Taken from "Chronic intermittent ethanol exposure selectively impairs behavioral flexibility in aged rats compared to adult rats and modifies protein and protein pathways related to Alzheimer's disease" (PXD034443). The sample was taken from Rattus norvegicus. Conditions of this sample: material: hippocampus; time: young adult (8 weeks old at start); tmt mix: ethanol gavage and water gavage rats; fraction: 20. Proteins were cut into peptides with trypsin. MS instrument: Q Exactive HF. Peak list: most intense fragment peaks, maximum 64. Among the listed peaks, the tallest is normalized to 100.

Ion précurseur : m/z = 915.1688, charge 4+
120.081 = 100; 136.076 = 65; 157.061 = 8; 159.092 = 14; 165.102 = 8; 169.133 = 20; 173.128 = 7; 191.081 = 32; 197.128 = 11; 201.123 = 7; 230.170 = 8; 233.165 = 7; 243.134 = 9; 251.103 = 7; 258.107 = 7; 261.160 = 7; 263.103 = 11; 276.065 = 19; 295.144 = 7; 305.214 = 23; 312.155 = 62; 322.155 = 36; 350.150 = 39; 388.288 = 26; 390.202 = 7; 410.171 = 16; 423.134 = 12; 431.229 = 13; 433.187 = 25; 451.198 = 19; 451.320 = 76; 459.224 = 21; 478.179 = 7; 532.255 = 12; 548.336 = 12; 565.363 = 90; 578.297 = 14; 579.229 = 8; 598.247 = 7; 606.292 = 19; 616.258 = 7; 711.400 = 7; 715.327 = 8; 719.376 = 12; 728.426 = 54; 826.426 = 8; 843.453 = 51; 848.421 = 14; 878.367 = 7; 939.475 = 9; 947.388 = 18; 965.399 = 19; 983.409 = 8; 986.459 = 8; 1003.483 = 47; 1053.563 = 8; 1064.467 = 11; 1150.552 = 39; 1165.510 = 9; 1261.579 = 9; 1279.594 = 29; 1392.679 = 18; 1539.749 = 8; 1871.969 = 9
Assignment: YWTVGSDSSVTSSSDTPVDFFLEFC[Carbamidomethyl]DYNK[TMTpro] (90%)
Mods: carbamidomethylation on C25 and a TMTpro tag on K29
Calculated monoisotopic mass: 3656.6466 Da
Backbone bonds with an ion: 12 of 28
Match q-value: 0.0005
Neutral mass: 3656.646 Da
Order not shown by the fragments: Y1-W2, V4-S9, V10-F20
Annotated peaks:
120.081 = 100 "imm. F"; 136.076 = 65 "imm. Y"; 157.061 = 8 "?"; 159.092 = 14 "imm. W"; 165.102 = 8 "?"; 169.133 = 20 "PV-28 internal"; 173.128 = 7 "TV-28 internal"; 191.081 = 32 "?"; 197.128 = 11 "PV internal"; 201.123 = 7 "TV internal"; 230.170 = 8 "?"; 233.165 = 7 "FL-28 internal"; 243.134 = 9 "LE internal"; 251.103 = 7 "?"; 258.107 = 7 "?"; 261.160 = 7 "FL internal"; 263.103 = 11 "DF internal"; 276.065 = 19 "C[Carbamidomethyl]D internal"; 295.144 = 7 "FF internal"; 305.214 = 23 "cleaved tag"; 312.155 = 62 "PVD internal"; 322.155 = 36 "a(2)"; 350.150 = 39 "b(2)"; 388.288 = 26 "?"; 390.202 = 7 "FLE internal"; 410.171 = 16 "DFF internal"; 423.134 = 12 "FC[Carbamidomethyl]D internal"; 431.229 = 13 "?"; 433.187 = 25 "b(3)-18"; 451.198 = 19 "b(3)"; 451.320 = 76 "y(1)"; 459.224 = 21 "PVDF internal"; 478.179 = 7 "?"; 532.255 = 12 "b(4)-18"; 548.336 = 12 "y(2)-17"; 565.363 = 90 "y(2)"; 578.297 = 14 "?"; 579.229 = 8 "?"; 598.247 = 7 "?"; 606.292 = 19 "PVDFF internal"; 616.258 = 7 "?"; 711.400 = 7 "y(3)-17"; 715.327 = 8 "?"; 719.376 = 12 "PVDFFL internal"; 728.426 = 54 "y(3)"; 826.426 = 8 "y(4)-17"; 843.453 = 51 "y(4)"; 848.421 = 14 "?"; 878.367 = 7 "b(8)-18"; 939.475 = 9 "?"; 947.388 = 18 "?"; 965.399 = 19 "b(9)-18"; 983.409 = 8 "b(9)"; 986.459 = 8 "y(5)-17"; 1003.483 = 47 "y(5)"; 1053.563 = 8 "?"; 1064.467 = 11 "b(10)-18"; 1150.552 = 39 "y(6)"; 1165.510 = 9 "b(11)-18"; 1261.579 = 9 "y(7)-18"; 1279.594 = 29 "y(7)"; 1392.679 = 18 "y(8)"; 1539.749 = 8 "y(9)"; 1871.969 = 9 "?"